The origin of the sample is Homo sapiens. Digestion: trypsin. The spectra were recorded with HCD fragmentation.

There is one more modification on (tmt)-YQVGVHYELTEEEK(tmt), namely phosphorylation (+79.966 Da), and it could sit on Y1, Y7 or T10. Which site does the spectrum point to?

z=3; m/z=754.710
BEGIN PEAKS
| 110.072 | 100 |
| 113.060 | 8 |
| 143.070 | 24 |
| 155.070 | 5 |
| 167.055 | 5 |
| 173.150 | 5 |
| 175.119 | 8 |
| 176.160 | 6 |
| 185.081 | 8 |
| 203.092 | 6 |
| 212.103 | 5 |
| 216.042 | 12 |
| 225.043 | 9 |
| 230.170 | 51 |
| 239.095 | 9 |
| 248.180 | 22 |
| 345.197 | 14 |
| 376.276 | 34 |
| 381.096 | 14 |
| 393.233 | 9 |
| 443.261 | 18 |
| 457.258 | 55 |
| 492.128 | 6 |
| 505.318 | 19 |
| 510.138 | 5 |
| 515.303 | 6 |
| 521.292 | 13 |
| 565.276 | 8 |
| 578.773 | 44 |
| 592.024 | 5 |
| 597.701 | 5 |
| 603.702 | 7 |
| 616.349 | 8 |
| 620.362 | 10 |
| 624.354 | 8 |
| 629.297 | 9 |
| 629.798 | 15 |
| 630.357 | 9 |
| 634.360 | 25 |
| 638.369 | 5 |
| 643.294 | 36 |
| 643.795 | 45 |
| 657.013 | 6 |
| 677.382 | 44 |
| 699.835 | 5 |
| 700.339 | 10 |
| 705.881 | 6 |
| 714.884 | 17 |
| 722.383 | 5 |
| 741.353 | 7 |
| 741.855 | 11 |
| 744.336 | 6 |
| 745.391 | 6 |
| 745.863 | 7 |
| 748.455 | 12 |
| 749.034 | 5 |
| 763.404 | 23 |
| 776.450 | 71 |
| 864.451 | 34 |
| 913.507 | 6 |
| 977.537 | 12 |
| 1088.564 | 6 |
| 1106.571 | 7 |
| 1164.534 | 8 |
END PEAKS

The answer is Y7, corresponding to (tmt)-YQVGVHY(ph)ELTEEEK(tmt). Y7, not T10, is consistent with b7++ at 578.773, b8++ at 643.294 and y5 at 864.451. Localization to Y7 is in line with b6++ at 457.258, b4 at 677.382 and b5 at 776.450; localization to Y1 is not.

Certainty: 99%
Peak identities:
imm. H	110.072
imm. Y(ph)	216.042
cleaved tag	230.170
y1	376.276
HY(ph) internal	381.096
b1	393.233
b6++	457.258
HY(ph)E-H2O internal	492.128
y2	505.318
HY(ph)E internal	510.138
b2	521.292
b7++	578.773
y3-H2O	616.349
b3	620.362
y3	634.360
b8++	643.294
b8++ iso1	643.795
b4	677.382
b9++	699.835
b10-H2O++	741.353
b10-H2O++ iso1	741.855
y4-H2O	745.391
a5	748.455
precursor-NH3+++	749.034
y4	763.404
b5	776.450
y5	864.451
b6	913.507
y6	977.537
y7-H2O	1088.564
y7	1106.571